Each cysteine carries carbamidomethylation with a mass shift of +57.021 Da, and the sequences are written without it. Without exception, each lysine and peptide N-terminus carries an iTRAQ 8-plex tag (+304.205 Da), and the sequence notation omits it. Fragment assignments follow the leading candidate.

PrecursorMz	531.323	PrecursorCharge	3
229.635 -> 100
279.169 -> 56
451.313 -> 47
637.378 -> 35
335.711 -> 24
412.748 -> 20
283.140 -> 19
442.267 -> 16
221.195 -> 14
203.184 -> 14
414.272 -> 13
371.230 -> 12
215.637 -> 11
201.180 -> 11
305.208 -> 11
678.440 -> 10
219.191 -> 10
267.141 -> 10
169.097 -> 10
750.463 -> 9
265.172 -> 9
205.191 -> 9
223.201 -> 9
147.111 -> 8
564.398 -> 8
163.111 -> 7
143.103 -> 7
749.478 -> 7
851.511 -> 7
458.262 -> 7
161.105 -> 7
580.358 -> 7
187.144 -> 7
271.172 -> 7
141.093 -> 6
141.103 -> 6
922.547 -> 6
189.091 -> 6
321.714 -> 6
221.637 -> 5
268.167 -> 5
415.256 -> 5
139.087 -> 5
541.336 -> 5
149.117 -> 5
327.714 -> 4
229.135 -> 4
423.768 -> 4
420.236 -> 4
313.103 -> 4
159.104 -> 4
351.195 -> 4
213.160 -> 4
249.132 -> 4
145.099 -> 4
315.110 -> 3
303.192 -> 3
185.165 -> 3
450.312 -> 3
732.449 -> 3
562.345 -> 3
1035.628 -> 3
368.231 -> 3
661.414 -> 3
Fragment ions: [(451.313, "y1"), (580.358, "y2"), (637.378, "y3"), (750.463, "y4"), (851.511, "y5"), (922.547, "y6"), (1035.628, "y7"), (458.262, "b1"), (229.635, "b1 2+"), (279.169, "b2 2+"), (335.711, "b3 2+"), (371.230, "b4 2+"), (562.345, "y2-H2O"), (732.449, "y4-H2O"), (412.748, "b5-H2O 2+"), (185.165, "int VL-CO"), (213.160, "int VL")]
Putative IDs:
  H(+15.99)VLATLGEK, 60%

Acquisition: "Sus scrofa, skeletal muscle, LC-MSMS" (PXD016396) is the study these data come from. Sample source (organism): Sus scrofa domesticus. Sample conditions: run type: fraction series; strain: Duroc x Landrace x Large White crossbred; material: longissimus dorsi skeletal muscle; multiplexed diets: control (1.31% lysine), lysine deficiency (0.83% lysine), lysine rescue, pooled reference; fraction: 14. Digestion: trypsin. How were the spectra acquired? On Orbitrap Fusion, using HCD.